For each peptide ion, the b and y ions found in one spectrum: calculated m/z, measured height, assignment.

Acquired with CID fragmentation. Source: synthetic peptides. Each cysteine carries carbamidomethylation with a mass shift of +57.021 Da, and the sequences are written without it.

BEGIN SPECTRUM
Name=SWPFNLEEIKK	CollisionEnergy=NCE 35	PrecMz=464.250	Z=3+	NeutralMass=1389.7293
1) 147.113,0.01 "y1"
2) 194.650,0.01 "y3^2+"
3) 274.119,0.16 "b2"
4) 275.208,0.02 "y2"
5) 323.692,0.01 "y5^2+"
6) 371.171,0.01 "b3"
7) 388.292,0.01 "y3"
8) 437.256,0.01 "y7^2+"
9) 510.790,0.01 "y8^2+"
10) 517.334,0.01 "y4"
11) 518.240,0.01 "b4"
12) 559.316,1.00 "y9^2+"
13) 622.819,0.01 "b10^2+"
14) 632.283,0.01 "b5"
15) 646.377,0.01 "y5"
16) 652.356,0.01 "y10^2+"
17) 745.367,0.01 "b6"
18) 759.461,0.01 "y6"
19) 873.504,0.01 "y7"
20) 874.409,0.01 "b7"
21) 1003.452,0.01 "b8"
22) 1020.572,0.01 "y8"
23) 1116.536,0.01 "b9"
END SPECTRUM

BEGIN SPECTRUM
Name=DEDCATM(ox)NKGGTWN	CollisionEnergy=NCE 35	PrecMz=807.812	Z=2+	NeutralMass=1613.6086
1) 245.077,0.04 "b2"
2) 319.140,0.10 "y2"
3) 360.104,0.07 "b3"
4) 420.188,0.06 "y3"
5) 462.206,0.01 "y8^2+"
6) 477.209,0.02 "y4"
7) 512.729,0.01 "y9^2+"
8) 520.134,0.07 "b4"
9) 534.231,0.08 "y5"
10) 541.200,0.02 "b9^2+"
11) 548.248,0.02 "y10^2+"
12) 591.172,0.20 "b5"
13) 598.221,0.02 "b11^2+"
14) 628.263,0.16 "y11^2+"
15) 648.745,0.28 "b12^2+"
16) 662.326,0.13 "y6"
17) 685.777,0.16 "y12^2+"
18) 692.219,0.21 "b6"
19) 741.785,1.00 "b13^2+"
20) 750.298,0.25 "y13^2+"
21) 776.369,0.43 "y7"
22) 839.255,0.15 "b7"
23) 923.404,0.19 "y8"
24) 953.298,0.10 "b8"
25) 1024.452,0.33 "y9"
26) 1081.392,0.22 "b9"
27) 1095.489,0.14 "y10"
28) 1138.414,0.11 "b10"
29) 1195.435,0.16 "b11"
30) 1255.519,0.06 "y11"
31) 1296.483,0.34 "b12"
32) 1370.546,0.01 "y12"
33) 1482.562,0.01 "b13"
34) 1499.589,0.01 "y13"
END SPECTRUM

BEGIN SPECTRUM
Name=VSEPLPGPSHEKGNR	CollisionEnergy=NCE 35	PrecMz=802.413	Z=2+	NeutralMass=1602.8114
1) 289.162,0.01 "y2"
2) 316.150,0.01 "b3"
3) 346.183,0.04 "y3"
4) 413.203,0.02 "b4"
5) 414.210,0.01 "y7^2+"
6) 462.736,0.03 "y8^2+"
7) 474.278,0.11 "y4"
8) 491.247,0.04 "y9^2+"
9) 501.256,0.01 "b10^2+"
10) 526.287,0.06 "b5"
11) 539.773,0.91 "y10^2+"
12) 565.777,0.01 "b11^2+"
13) 596.315,0.03 "y11^2+"
14) 603.321,0.05 "y5"
15) 623.340,0.01 "b6"
16) 629.825,0.01 "b12^2+"
17) 644.841,0.72 "y12^2+"
18) 658.336,0.01 "b13^2+"
19) 680.361,0.02 "b7"
20) 709.363,0.07 "y13^2+"
21) 715.357,0.02 "b14^2+"
22) 740.380,0.08 "y6"
23) 752.879,0.12 "y14^2+"
24) 777.414,0.01 "b8"
25) 827.412,0.01 "y7"
26) 864.446,0.01 "b9"
27) 924.465,0.11 "y8"
28) 981.486,0.10 "y9"
29) 1001.505,0.03 "b10"
30) 1078.539,1.00 "y10"
31) 1130.548,0.09 "b11"
32) 1191.623,0.03 "y11"
33) 1258.643,0.04 "b12"
34) 1288.676,0.07 "y12"
35) 1315.664,0.01 "b13"
36) 1417.718,0.01 "y13"
37) 1429.707,0.02 "b14"
38) 1504.750,0.01 "y14"
END SPECTRUM

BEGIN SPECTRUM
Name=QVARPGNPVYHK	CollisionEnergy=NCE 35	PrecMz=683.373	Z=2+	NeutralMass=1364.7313
1) 228.134,0.02 "b2"
2) 284.172,0.21 "y2"
3) 299.171,0.01 "b3"
4) 305.177,0.01 "b6^2+"
5) 362.198,0.01 "b7^2+"
6) 379.203,0.03 "y6^2+"
7) 407.714,0.01 "y7^2+"
8) 410.725,0.05 "b8^2+"
9) 447.235,0.23 "y3"
10) 455.272,0.10 "b4"
11) 456.240,0.04 "y8^2+"
12) 460.259,0.08 "b9^2+"
13) 534.291,0.06 "y9^2+"
14) 541.791,0.11 "b10^2+"
15) 546.303,0.13 "y4"
16) 552.325,0.03 "b5"
17) 569.809,0.08 "y10^2+"
18) 609.347,0.10 "b6"
19) 610.320,0.97 "b11^2+"
20) 619.344,0.57 "y11^2+"
21) 643.356,0.29 "y5"
22) 723.390,0.29 "b7"
23) 757.399,0.03 "y6"
24) 814.421,0.01 "y7"
25) 820.442,0.03 "b8"
26) 911.473,0.20 "y8"
27) 919.511,0.54 "b9"
28) 1067.574,0.03 "y9"
29) 1082.574,1.00 "b10"
30) 1138.612,0.07 "y10"
31) 1219.633,0.16 "b11"
32) 1237.680,0.04 "y11"
END SPECTRUM

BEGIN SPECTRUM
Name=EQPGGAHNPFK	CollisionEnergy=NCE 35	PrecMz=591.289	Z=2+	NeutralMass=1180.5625
1) 258.108,0.10 "b2"
2) 294.181,0.01 "y2"
3) 355.161,0.01 "b3"
4) 357.190,0.01 "y6^2+"
5) 391.234,0.05 "y3"
6) 396.175,0.01 "b8^2+"
7) 412.183,0.01 "b4"
8) 414.212,0.01 "y8^2+"
9) 444.702,0.01 "b9^2+"
10) 462.738,1.00 "y9^2+"
11) 469.204,0.01 "b5"
12) 505.277,0.05 "y4"
13) 518.236,0.06 "b10^2+"
14) 526.767,0.04 "y10^2+"
15) 540.241,0.01 "b6"
16) 642.336,0.04 "y5"
17) 677.300,0.02 "b7"
18) 713.373,0.02 "y6"
19) 770.394,0.03 "y7"
20) 791.343,0.03 "b8"
21) 827.416,0.03 "y8"
22) 888.396,0.01 "b9"
23) 924.469,0.72 "y9"
24) 1035.464,0.02 "b10"
25) 1052.527,0.01 "y10"
END SPECTRUM

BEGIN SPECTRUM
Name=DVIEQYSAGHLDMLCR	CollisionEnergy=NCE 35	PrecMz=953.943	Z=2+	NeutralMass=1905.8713
1) 328.187,0.04 "b3"
2) 335.150,0.06 "y2"
3) 448.234,0.05 "y3"
4) 457.229,0.06 "b4"
5) 501.236,0.01 "y8^2+"
6) 536.755,0.01 "y9^2+"
7) 579.274,0.44 "y4"
8) 580.271,0.05 "y10^2+"
9) 585.288,0.06 "b5"
10) 661.803,0.05 "y11^2+"
11) 694.301,0.37 "y5"
12) 725.832,0.13 "y12^2+"
13) 730.330,0.03 "b13^2+"
14) 748.351,0.13 "b6"
15) 786.872,0.01 "b14^2+"
16) 790.353,0.30 "y13^2+"
17) 807.385,0.38 "y6"
18) 835.383,0.05 "b7"
19) 846.895,0.36 "y14^2+"
20) 866.887,0.01 "b15^2+"
21) 896.429,0.25 "y15^2+"
22) 906.420,0.06 "b8"
23) 944.444,0.61 "y7"
24) 963.442,0.03 "b9"
25) 1001.466,0.85 "y8"
26) 1072.503,0.55 "y9"
27) 1100.501,0.22 "b10"
28) 1159.535,1.00 "y10"
29) 1213.585,0.26 "b11"
30) 1322.598,0.62 "y11"
31) 1328.612,0.40 "b12"
32) 1450.657,0.18 "y12"
33) 1459.652,0.11 "b13"
34) 1572.736,0.14 "b14"
35) 1579.699,0.14 "y13"
36) 1692.783,0.02 "y14"
37) 1732.767,0.09 "b15"
END SPECTRUM

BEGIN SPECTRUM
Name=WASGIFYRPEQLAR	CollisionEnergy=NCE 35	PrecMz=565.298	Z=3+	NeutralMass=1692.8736
1) 175.119,0.01 "y1"
2) 244.153,0.01 "y4^2+"
3) 246.156,0.01 "y2"
4) 258.124,0.23 "b2"
5) 345.156,0.06 "b3"
6) 357.201,0.01 "y6^2+"
7) 359.240,0.01 "y3"
8) 402.177,0.01 "b4"
9) 435.251,0.07 "y7^2+"
10) 487.299,0.04 "y4"
11) 491.251,0.03 "b8^2+"
12) 515.261,0.09 "b5"
13) 516.783,0.15 "y8^2+"
14) 539.777,0.01 "b9^2+"
15) 590.317,1.00 "y9^2+"
16) 604.298,0.01 "b10^2+"
17) 616.341,0.01 "y5"
18) 646.859,0.14 "y10^2+"
19) 662.330,0.02 "b6"
20) 668.328,0.01 "b11^2+"
21) 675.370,0.46 "y11^2+"
22) 713.394,0.05 "y6"
23) 754.404,0.51 "y13^2+"
24) 760.388,0.02 "b13^2+"
25) 825.393,0.01 "b7"
26) 869.495,0.01 "y7"
27) 981.494,0.01 "b8"
END SPECTRUM